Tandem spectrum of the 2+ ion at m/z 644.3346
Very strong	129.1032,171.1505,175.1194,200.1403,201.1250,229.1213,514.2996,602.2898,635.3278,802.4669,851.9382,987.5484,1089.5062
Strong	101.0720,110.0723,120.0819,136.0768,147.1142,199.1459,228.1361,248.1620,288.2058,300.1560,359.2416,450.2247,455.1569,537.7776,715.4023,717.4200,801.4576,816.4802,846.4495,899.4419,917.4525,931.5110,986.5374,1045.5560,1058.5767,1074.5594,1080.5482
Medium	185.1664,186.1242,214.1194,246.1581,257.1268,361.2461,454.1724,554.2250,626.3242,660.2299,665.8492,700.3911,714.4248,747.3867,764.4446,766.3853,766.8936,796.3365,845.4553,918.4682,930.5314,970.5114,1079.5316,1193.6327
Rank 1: QNNDVQDLITK (confidence 99%)
PTMs: none
Formula: C53H90N16O21
Calculated mass: 1286.6466 Da
Matched intensity: 24%
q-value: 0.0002
Source protein: D-ribose-binding protein (DEACI_0955, A0A8S0W7J6)
Position in protein: 92-102
Neutral mass: 1286.655 Da
Stretches of unproven order: Q1-N2, Q6-L8
Fragment assignments:
  147.1142 y1 +K
  248.1620 y2 +T
  361.2461 y3 +I
  717.4200 y6 +QDL
  816.4802 y7 +V
  931.5110 y8 +D
  1045.5560 y9 +N
  129.1032 y1-H2O
  700.3911 y6-NH3
  454.1724 b4-H2O
  455.1569 b4-NH3
  554.2250 b5-NH3
  796.3365 b7-H2O
  101.0720 a1
  635.3278 p-H2O++
Probable second peptide in the scan: DLAGQSNQILAR (2+, m/z 643.35): y1 175.1194, b2 229.1213, y2 246.1581, b3 300.1560, y3 359.2416, y6 714.4248, y7 801.4576, y9 986.5374

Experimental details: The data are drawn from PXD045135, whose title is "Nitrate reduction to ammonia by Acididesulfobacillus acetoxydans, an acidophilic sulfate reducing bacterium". Species of origin: Acididesulfobacillus acetoxydans. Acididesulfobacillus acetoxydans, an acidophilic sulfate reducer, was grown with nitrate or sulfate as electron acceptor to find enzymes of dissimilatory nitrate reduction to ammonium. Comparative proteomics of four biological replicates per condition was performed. Conditions of this sample: strain: DSM 29876; material: cells; medium: anoxic basal medium with glycerol and yeast extract; time: mid-exponential phase; treatment: nitrate as electron acceptor (20 mM nitrate). The sample was digested using trypsin. MS2 spectra: HCD, acquired on Orbitrap Exploris 480.